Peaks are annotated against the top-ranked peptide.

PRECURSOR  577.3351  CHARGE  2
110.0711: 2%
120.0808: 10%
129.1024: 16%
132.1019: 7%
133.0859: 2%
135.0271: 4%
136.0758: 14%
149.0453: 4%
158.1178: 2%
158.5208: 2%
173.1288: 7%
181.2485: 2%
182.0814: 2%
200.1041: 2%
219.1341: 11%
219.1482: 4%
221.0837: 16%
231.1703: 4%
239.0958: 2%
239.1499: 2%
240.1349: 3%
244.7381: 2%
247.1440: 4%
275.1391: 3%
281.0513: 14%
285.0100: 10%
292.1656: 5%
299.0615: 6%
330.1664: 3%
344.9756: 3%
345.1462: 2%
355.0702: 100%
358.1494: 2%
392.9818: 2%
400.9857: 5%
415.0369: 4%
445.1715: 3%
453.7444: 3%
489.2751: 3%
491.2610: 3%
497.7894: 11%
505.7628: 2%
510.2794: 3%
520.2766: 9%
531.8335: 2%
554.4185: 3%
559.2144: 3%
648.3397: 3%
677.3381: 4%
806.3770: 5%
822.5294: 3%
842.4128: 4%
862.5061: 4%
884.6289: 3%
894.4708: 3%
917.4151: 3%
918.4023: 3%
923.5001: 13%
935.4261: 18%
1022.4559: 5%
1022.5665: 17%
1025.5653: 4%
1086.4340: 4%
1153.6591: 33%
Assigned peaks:
132.1019: y1
231.1703: y2
862.5061: y7
1025.5653: y8
292.1656: b2
520.2766: b4
648.3397: b5
923.5001: b7
1022.5665: b8
275.1391: b2-NH3
453.7444: b7-NH3++
1153.6591: precursor
120.0808: imm(F)
136.0758: imm(Y)
Best match: KYIDQKFVL (prob. 0.99)
Modified residues: none; Calculated monoisotopic mass: 1152.6543 Da; Intensity explained: 28%; Backbone bonds with an ion: 6 of 8; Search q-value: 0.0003; Precursor neutral mass: 1152.656 Da; Order not fixed by the main ion series: I3-D4, K6-F7
Probably mixed in: KYAQWEESL (2+, m/z 577.28): y2 219.1341, b4 491.2610, b5 677.3381, b7 935.4261, b8 1022.4559

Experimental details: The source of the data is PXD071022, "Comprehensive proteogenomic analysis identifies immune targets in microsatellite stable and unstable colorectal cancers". The sample was sourced from Homo sapiens. Sample details: material: primary tumor tissue (colon); clinical group: mucinous adenocarcinoma; extract: HLA class I peptides (W6/32 immunoprecipitation). The workflow contained no protease digestion step. The spectra were recorded on Orbitrap Ascend.